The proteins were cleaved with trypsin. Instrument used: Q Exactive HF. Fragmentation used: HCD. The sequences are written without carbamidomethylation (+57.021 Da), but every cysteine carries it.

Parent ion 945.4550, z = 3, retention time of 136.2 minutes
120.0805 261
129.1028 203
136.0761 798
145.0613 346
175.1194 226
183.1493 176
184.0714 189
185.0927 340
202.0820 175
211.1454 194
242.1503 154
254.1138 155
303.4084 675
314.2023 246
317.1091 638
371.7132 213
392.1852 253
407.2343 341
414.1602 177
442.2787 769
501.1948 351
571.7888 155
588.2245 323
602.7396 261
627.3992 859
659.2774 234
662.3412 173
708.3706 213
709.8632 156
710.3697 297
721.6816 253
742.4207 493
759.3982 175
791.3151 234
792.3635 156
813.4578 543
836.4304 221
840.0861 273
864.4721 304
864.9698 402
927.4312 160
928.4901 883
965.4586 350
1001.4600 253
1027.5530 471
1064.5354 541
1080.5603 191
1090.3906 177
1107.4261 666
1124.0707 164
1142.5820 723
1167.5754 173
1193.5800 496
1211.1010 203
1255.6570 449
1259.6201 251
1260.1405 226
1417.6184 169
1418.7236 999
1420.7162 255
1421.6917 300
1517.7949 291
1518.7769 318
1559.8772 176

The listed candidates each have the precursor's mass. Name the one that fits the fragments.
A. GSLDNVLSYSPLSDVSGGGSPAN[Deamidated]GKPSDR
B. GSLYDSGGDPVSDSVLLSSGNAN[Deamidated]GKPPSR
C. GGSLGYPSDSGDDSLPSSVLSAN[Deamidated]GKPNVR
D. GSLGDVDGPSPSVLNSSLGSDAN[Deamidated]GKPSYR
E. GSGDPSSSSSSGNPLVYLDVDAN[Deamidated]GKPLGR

Result: E, GSGDPSSSSSSGNPLVYLDVDAN[Deamidated]GKPLGR. Number of matched b and y ions: 2 for A, 2 for B, 2 for C, 2 for D and 30 for E.

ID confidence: 0.99
Annotated peaks:
175.12 y1
442.28 y4
627.40 y6
314.20 y6++
742.42 y7
371.71 y7++
813.46 y8
407.23 y8++
928.49 y9
1027.55 y10
1142.58 y11
571.79 y11++
1255.66 y12
1418.72 y13
709.86 y13++
1517.79 y14
759.40 y14++
864.47 y16++
1080.56 y21++
1124.07 y22++
1167.58 y23++
1211.10 y24++
1259.62 y25++
145.06 b2
202.08 b3
317.11 b4
414.16 b5
501.19 b6
588.22 b7
1107.43 b13
184.07 b3-H2O
1090.39 b13-NH3
183.15 int. PL-CO
185.09 int. PS
211.15 int. PL
136.08 Y immonium
864.97 y16++ iso1